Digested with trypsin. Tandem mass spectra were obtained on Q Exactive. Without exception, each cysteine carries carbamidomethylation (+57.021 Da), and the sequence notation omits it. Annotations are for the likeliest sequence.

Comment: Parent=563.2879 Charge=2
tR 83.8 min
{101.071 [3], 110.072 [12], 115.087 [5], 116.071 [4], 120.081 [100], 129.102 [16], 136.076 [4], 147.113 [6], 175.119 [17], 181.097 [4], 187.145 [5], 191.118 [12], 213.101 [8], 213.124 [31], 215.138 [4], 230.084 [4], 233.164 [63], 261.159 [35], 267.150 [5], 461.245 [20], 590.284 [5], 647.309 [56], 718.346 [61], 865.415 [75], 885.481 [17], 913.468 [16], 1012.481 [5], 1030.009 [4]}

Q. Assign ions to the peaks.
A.
- 175.12: y(1)
- 461.25: y(4)
- 590.28: y(5)
- 647.31: y(6)
- 718.35: y(7)
- 865.42: y(8)
- 1012.48: y(9)
- 261.16: b(2)
- 233.16: a(2)
- 120.08: Imm-F

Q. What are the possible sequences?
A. LFFAGEATNR, 0.99